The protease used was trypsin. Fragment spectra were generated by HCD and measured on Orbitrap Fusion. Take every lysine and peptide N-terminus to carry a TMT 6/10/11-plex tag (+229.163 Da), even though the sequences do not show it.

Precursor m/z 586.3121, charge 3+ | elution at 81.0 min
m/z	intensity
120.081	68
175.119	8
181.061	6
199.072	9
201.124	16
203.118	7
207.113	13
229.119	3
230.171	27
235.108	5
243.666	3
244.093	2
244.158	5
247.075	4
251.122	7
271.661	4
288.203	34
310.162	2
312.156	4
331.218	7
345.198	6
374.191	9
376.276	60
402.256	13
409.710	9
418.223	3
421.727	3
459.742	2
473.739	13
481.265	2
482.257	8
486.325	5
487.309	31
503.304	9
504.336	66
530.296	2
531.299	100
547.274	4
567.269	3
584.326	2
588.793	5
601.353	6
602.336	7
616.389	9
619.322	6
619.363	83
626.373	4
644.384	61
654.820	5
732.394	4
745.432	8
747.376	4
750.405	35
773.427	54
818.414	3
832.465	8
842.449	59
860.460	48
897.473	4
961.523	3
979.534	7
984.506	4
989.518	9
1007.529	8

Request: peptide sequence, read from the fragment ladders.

The precursor is at m/z 586.3121, its charge is 3+, and its neutral mass is 1755.914 Da.

y ladder from the C-terminus, baseline water + proton = 19.018:
y1 376.276: +357.258 = K(+229.16)
y2 504.336: +128.060 = Q
y3 619.363: +115.027 = D
y4 750.405: +131.042 = M
y5 897.473: +147.068 = F
y6 984.506: +87.033 = S
Gap between the last y ion and the whole peptide (MH+): 772.42 = a gap (residues unknown)

b series, read from the N-terminus, starting from a proton (1.007):
b1 331.218: +330.211 = T with the terminal +229.16
b2 402.256: +71.038 = A
b3 531.299: +129.043 = E
b4 644.384: +113.085 = L/I
b5 773.427: +129.043 = E
b6 860.460: +87.033 = S
b7 1007.529: +147.069 = F

The sequence assigned to this spectrum is TAEIESFMDQK, and its computed mass is 1755.912 Da. Caveat: nothing in these steps tells L from I.

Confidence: near certain
Peaks accounted for: [(120.081, "immonium F"), (207.113, "internal SF-CO"), (230.171, "intact tag"), (235.108, "internal SF"), (244.093, "internal DQ"), (244.158, "y2-NH3++"), (247.075, "internal MD"), (331.218, "b1+"), (376.276, "y1+"), (402.256, "b2+"), (486.325, "y2-H2O+"), (487.309, "y2-NH3+"), (503.304, "a3+"), (504.336, "y2+"), (531.299, "b3+"), (601.353, "y3-H2O+"), (602.336, "y3-NH3+"), (616.389, "a4+"), (619.363, "y3+"), (626.373, "b4-H2O+"), (644.384, "b4+"), (732.394, "y4-H2O+"), (745.432, "a5+"), (750.405, "y4+"), (773.427, "b5+"), (832.465, "a6+"), (842.449, "b6-H2O+"), (860.460, "b6+"), (897.473, "y5+"), (979.534, "a7+"), (984.506, "y6+"), (989.518, "b7-H2O+"), (1007.529, "b7+")]